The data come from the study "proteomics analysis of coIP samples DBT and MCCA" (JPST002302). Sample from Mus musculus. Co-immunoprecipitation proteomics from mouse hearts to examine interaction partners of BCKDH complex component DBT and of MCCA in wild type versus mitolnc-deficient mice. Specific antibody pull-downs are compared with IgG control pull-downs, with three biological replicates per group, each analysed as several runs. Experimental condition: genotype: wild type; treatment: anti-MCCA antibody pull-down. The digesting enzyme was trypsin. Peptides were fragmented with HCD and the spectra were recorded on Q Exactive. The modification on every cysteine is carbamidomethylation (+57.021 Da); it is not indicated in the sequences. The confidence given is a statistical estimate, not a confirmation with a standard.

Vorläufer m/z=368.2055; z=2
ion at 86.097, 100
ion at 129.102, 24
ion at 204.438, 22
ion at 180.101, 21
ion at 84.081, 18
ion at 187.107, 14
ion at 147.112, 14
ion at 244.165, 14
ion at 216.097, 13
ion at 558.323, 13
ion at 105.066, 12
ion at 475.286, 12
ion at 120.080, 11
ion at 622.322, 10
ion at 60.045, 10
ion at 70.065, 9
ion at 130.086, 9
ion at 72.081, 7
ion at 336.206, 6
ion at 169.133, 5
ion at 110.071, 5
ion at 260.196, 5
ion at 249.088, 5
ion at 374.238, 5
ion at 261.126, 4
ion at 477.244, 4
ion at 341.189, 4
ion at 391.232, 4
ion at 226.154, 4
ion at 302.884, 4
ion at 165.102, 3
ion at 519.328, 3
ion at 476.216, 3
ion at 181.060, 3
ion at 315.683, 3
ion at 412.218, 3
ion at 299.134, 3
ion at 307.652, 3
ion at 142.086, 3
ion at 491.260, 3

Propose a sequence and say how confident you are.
{"IM[Oxidation]ASGIK": "probable, 95%"}

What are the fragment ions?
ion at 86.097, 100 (imm L/I)
ion at 129.102, 24 (y1-H2O)
ion at 204.438, 22 (none)
ion at 180.101, 21 (none)
ion at 84.081, 18 (imm K-NH3)
ion at 187.107, 14 (none)
ion at 147.112, 14 (y1)
ion at 244.165, 14 (none)
ion at 216.097, 13 (internal ASG)
ion at 558.323, 13 (y6-CH4SO)
ion at 105.066, 12 (none)
ion at 475.286, 12 (y5)
ion at 120.080, 11 (none)
ion at 622.322, 10 (y6)
ion at 60.045, 10 (imm S)
ion at 70.065, 9 (none)
ion at 130.086, 9 (y1-NH3)
ion at 72.081, 7 (none)
ion at 336.206, 6 (parent-CH4SO 2+)
ion at 169.133, 5 (none)
ion at 110.071, 5 (none)
ion at 260.196, 5 (y2)
ion at 249.088, 5 (none)
ion at 374.238, 5 (none)
ion at 261.126, 4 (b2)
ion at 477.244, 4 (none)
ion at 341.189, 4 (none)
ion at 391.232, 4 (none)
ion at 226.154, 4 (none)
ion at 302.884, 4 (none)
ion at 165.102, 3 (none)
ion at 519.328, 3 (none)
ion at 476.216, 3 (b5)
ion at 181.060, 3 (none)
ion at 315.683, 3 (none)
ion at 412.218, 3 (b5-CH4SO)
ion at 299.134, 3 (none)
ion at 307.652, 3 (none)
ion at 142.086, 3 (none)
ion at 491.260, 3 (none)

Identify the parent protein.
PR domain zinc finger protein 2 (Prdm2, A2A7B5), residues 1266 to 1272.

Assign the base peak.
Peak at m/z 86.097, assigned imm L/I: the immonium ion of leucine or isoleucine.

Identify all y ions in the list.
y1, y2, y5 and y6.

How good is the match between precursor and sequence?
The deviation from the calculated m/z of 368.2071 is -4.4 ppm.